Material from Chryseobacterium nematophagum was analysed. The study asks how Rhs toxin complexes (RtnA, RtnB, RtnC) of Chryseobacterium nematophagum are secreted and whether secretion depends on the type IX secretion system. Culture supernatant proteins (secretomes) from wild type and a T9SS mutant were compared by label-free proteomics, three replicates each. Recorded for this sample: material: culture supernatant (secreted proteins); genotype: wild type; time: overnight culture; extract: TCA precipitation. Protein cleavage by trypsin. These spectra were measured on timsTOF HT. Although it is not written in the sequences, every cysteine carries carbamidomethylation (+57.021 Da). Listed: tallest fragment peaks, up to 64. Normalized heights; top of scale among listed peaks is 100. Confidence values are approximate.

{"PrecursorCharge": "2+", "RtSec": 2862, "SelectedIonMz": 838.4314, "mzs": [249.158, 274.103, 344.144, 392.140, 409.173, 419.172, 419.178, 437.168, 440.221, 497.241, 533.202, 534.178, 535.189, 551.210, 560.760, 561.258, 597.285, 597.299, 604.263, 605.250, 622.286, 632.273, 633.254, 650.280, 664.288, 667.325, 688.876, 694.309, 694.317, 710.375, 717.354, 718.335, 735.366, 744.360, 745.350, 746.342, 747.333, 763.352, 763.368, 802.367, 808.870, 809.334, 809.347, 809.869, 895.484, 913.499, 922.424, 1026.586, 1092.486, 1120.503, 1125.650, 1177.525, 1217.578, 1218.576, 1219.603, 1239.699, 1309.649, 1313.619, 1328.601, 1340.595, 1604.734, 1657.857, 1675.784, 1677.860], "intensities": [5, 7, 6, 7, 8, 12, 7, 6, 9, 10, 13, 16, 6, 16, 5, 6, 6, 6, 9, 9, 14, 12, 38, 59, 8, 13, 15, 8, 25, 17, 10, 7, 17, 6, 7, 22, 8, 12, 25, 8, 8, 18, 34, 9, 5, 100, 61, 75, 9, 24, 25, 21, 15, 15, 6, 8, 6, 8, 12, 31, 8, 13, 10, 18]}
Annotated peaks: 913.499 y(9), 1026.586 y(10), 1125.650 y(11), 1239.699 y(12), 274.103 b(3), 437.168 b(4), 551.210 b(5), 650.280 b(6), 763.368 b(7), 895.484 y(9)-18, 533.202 b(5)-18, 534.178 b(5)-17, 632.273 b(6)-18, 633.254 b(6)-17, 745.350 b(7)-18, 746.342 b(7)-17, 409.173 a(4), 622.286 a(6), 735.366 a(7), 597.285 internal PAAQ[Deamidated]EV
Candidates, best first:
  TGDYNVLPAAQ[Deamidated]EVLGK, favoured